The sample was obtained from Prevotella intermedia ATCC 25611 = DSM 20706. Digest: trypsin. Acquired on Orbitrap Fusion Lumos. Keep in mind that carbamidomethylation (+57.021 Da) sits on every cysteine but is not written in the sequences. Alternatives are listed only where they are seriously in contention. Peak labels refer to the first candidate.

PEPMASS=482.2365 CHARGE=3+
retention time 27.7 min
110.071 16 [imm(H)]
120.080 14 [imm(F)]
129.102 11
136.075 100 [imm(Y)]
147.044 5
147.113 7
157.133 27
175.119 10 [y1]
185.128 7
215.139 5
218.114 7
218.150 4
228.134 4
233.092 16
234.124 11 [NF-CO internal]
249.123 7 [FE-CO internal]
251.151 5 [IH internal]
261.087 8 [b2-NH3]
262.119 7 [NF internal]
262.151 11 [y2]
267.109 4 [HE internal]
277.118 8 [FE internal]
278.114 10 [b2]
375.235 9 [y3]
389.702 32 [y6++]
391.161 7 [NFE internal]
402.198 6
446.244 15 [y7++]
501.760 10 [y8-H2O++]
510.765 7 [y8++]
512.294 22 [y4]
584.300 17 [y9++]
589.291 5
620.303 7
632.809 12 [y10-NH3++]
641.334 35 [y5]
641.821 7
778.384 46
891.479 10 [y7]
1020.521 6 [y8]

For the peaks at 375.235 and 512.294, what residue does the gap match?
Delta = 137.059; match: histidine (H) (residue mass 137.059).

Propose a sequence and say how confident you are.
YNFEIHEHISR - confident, 99%

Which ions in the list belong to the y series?
y1, y2, y3, y4, y5, y6, y7, y8 and y9.

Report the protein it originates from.
TonB-dependent receptor (PIOMA14_I_1205, A0A0S3UJN8), residues 466 to 476; number of other genes with the same peptide: 13.